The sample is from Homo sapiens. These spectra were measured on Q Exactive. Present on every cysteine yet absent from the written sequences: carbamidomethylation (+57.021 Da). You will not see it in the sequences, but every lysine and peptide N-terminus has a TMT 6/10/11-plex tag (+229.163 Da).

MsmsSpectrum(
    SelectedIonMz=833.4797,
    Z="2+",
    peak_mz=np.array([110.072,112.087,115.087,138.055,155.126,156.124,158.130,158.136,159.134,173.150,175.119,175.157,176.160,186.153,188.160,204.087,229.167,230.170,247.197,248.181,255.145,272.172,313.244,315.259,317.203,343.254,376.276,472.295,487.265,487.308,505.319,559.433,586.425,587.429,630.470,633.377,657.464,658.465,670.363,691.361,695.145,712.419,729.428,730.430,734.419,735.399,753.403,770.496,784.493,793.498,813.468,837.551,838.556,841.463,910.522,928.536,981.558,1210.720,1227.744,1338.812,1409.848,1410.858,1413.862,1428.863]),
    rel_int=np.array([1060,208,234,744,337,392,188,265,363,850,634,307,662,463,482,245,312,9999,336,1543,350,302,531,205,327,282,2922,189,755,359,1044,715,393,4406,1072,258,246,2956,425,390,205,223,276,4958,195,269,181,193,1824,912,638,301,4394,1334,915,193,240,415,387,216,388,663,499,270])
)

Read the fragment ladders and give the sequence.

In neutral form, the 2+ precursor at m/z 833.4797 has a mass of 1664.945 Da.

y ladder, starting at 19.018 for water plus a proton, read from the C-terminus:
y1 376.276: +357.258 = K(+229.16)
y2 505.319: +129.043 = E
y3 633.377: +128.058 = Q
y4 730.430: +97.053 = P
How far from the last y ion to MH+? 935.52 = a gap, not read here

b series, read from the N-terminus, starting from a proton (1.007):
b1 587.429: +586.422 = K(+229.16) with the terminal +229.16
b2 658.465: +71.036 = A

Across the two ladders, b 658.465 to the complement of y 730.430: 278.06 = a gap, perhaps M + M(+15.99)

Result: KA(278.06 Da)PQEK, incomplete where a mass is shown.

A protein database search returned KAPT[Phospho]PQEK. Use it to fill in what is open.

278.06 = PT[Phospho] (calculated 278.067)
The whole peptide comes to 1664.947 Da, against 1664.945 measured.

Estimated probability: 99%
Labelled peaks:
230.170: tag ion
376.276: y1
487.308: y2-H2O
505.319: y2
559.433: a1
587.429: b1
630.470: a2
633.377: y3
658.465: b2
712.419: y4-H2O
730.430: y4
784.493: precursor-H3PO4++
813.468: y5-H3PO4
838.556: b4-H3PO4
910.522: y6-H3PO4
981.558: y7-H3PO4